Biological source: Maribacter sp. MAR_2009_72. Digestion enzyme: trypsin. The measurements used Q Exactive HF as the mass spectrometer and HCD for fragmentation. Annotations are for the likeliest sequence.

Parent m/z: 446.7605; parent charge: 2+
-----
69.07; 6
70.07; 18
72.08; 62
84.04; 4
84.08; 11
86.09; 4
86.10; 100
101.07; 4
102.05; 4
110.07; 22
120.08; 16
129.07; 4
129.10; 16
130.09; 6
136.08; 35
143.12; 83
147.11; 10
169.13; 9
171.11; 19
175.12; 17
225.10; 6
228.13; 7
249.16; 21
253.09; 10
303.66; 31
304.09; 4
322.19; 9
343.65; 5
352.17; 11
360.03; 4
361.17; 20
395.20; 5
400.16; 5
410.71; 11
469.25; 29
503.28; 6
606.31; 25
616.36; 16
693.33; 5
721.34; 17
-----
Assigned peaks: 84.04 imm. E-H2O, 84.08 imm. K-NH3, 86.10 imm. L/I, 102.05 imm. E, 129.10 y1-H2O, 130.09 y1-NH3, 136.08 imm. Y, 147.11 y1, 249.16 a2, 503.28 y4, 616.36 y5
Rank 1: IYINLEK [95%]
Mods: none
Calculated mass: 891.5066 Da
Mass error: -0.1 ppm
Share of listed intensity explained: 33%
Backbone bonds with an ion: 3 of 6
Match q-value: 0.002
Observed mass: 891.506 Da
Order not fixed by the main ion series: I1-Y2, N4-E6